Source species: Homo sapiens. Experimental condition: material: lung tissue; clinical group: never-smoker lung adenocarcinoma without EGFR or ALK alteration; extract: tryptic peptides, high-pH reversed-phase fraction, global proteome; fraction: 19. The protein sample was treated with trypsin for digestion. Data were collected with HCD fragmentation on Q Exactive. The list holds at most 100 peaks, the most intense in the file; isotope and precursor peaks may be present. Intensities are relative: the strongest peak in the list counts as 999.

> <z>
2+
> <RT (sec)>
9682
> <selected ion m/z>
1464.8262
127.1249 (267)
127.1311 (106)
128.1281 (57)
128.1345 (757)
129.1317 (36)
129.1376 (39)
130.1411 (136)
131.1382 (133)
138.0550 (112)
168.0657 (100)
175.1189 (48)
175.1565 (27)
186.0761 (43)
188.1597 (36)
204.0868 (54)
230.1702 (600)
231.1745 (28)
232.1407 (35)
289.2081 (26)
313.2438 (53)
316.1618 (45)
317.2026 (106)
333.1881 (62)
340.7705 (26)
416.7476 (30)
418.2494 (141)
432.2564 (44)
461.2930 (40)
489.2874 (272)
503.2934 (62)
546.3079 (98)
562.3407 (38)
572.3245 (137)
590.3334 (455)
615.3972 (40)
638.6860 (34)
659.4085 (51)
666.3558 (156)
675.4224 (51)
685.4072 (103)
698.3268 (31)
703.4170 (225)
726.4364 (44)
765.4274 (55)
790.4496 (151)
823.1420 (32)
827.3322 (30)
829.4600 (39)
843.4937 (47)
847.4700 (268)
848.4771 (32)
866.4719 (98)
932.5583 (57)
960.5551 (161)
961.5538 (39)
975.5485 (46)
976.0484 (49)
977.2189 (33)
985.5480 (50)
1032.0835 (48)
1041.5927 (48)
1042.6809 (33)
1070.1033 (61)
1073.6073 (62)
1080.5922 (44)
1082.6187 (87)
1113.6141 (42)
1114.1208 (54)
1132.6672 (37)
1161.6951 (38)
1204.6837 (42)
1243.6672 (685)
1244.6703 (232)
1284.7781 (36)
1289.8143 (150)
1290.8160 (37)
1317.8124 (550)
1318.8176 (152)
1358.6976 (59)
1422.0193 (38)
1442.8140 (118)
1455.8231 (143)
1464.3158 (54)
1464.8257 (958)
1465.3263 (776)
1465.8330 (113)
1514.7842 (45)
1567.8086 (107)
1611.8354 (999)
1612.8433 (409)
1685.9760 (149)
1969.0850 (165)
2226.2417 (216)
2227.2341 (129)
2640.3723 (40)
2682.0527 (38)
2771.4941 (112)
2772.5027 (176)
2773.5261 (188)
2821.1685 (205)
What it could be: {"(tmt)-STATISGLK(tmt)PGVDYTITVYAVTGR": 0.99}
Modifications: a TMT 6/10/11-plex tag on the N-terminus and a TMT 6/10/11-plex tag on K9 | Elemental formula: C126[13C]8H220N30[15N]2O40 | Calculated mass: 2927.6374 Da | Error: +0.2 ppm | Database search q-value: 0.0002 | Source protein: Fibronectin (FN1, P02751) | Residues the ladder does not order: G11-V12, Y14-T15
Fragment ions: 127.12 -> tag reporter; 127.13 -> tag reporter; 128.13 -> tag reporter; 128.13 -> tag reporter; 129.13 -> tag reporter; 129.14 -> tag reporter; 130.14 -> tag reporter; 131.14 -> tag reporter; 175.12 -> y1; 230.17 -> cleaved tag; 231.17 -> cleaved tag 13C; 232.14 -> y2; 289.21 -> a1; 316.16 -> y3-NH3; 317.20 -> b1; 333.19 -> y3; 418.25 -> b2; 432.26 -> y4; 461.29 -> a3; 489.29 -> b3; 503.29 -> y5; 562.34 -> a4; 572.32 -> b4-H2O; 590.33 -> b4; 666.36 -> y6; 675.42 -> a5; 685.41 -> b5-H2O; 703.42 -> b5; 765.43 -> y7; 790.45 -> b6; 829.46 -> b7-H2O; 843.49 -> b13++; 847.47 -> b7; 848.48 -> b7 13C; 866.47 -> y8; 932.56 -> a8; 960.56 -> b8; 961.55 -> b8 13C; 975.55 -> b15++; 976.05 -> b15++ 13C; 1032.08 -> b16++; 1041.59 -> y17++; 1070.10 -> y18++; 1073.61 -> b17-H2O++; 1082.62 -> b17++; 1113.61 -> y19++; 1114.12 -> y19++ 13C; 1204.68 -> b19-H2O++; 1243.67 -> y11; 1244.67 -> y11 13C; 1289.81 -> a9; 1290.82 -> a9 13C; 1317.81 -> b9; 1318.82 -> b9 13C; 1358.70 -> y12; 1455.82 -> prec-H2O++; 1464.83 -> prec++; 1465.33 -> prec++ 13C; 1465.83 -> prec++ 13C2; 1514.78 -> y14; 1611.84 -> y15; 1612.84 -> y15 13C; 1685.98 -> b13; 1969.09 -> y16; 2226.24 -> y19; 2227.23 -> y19 13C